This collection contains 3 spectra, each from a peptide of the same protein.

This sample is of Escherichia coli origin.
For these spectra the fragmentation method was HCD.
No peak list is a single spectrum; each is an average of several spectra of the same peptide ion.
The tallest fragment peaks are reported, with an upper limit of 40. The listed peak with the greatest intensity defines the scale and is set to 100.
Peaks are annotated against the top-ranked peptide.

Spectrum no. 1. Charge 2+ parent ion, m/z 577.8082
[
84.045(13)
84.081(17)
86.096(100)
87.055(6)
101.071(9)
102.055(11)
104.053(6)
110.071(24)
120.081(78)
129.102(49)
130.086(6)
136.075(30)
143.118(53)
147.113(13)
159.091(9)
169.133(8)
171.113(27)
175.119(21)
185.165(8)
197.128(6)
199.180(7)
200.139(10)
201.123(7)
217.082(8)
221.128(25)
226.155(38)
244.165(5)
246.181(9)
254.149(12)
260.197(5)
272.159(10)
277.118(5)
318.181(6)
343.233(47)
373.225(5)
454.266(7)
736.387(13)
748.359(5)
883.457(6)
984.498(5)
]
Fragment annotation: 246.181 (y2), 343.233 (y3), 736.387 (y6), 883.457 (y7), 984.498 (y8), 171.113 (b2), 272.159 (b3), 454.266 (y4-H2O), 254.149 (b3-H2O), 143.118 (a2), 244.165 (a3), 226.155 (PK internal), 84.045 (imm E-H2O), 84.081 (imm K-NH3), 86.096 (imm L/I), 102.055 (imm E), 120.081 (imm F), 136.075 (imm Y)
Putative IDs:
* GLTFTYEPKV: 0.99

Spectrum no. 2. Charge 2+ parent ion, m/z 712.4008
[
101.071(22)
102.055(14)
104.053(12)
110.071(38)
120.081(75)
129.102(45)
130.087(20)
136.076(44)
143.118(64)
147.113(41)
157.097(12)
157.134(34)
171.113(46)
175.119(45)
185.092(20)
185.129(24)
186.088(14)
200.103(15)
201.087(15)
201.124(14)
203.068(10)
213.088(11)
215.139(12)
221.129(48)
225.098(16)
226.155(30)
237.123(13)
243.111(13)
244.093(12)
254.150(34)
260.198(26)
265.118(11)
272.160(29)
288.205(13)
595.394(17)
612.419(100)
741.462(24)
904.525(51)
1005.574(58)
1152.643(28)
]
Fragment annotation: 175.119 (y1), 288.205 (y2), 612.419 (y5), 741.462 (y6), 904.525 (y7), 1005.574 (y8), 1152.643 (y9), 171.113 (b2), 272.160 (b3), 595.394 (y5-NH3), 254.150 (b3-H2O), 143.118 (a2), 215.139 (LT internal), 226.155 (PK internal), 237.123 (TY-CO internal), 265.118 (TY internal), 102.055 (imm E), 120.081 (imm F), 136.076 (imm Y)
Putative IDs:
* GLTFTYEPKVLR: 0.99

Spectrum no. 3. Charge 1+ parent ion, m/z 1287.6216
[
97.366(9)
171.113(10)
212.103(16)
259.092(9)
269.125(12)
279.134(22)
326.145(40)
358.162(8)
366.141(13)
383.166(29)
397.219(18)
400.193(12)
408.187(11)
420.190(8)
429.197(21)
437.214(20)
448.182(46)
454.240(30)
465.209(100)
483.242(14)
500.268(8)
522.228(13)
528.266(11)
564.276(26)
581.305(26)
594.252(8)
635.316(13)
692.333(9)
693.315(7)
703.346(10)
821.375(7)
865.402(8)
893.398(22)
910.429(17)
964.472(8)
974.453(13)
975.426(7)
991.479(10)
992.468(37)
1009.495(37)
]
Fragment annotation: 279.134 (y2), 703.346 (y6), 171.113 (b2), 429.197 (b4), 528.266 (b5), 910.429 (b9), 1009.495 (b10), 893.398 (b9-NH3), 991.479 (b10-H2O), 992.468 (b10-NH3), 500.268 (a5), 269.125 (GPN internal), 326.145 (PNN internal), 358.162 (EEV internal), 383.166 (GPNN internal)
Putative IDs:
* GIEEVGPNNVPY: 0.99

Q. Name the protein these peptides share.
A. Tryptophanase (tnaA, P0A853).

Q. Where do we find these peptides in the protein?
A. GIEEVGPNNVPY (179-190), GLTFTYEPKV (451-460), GLTFTYEPKVLR (451-462).

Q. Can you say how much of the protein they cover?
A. 5%, that is 24 of 471 residues.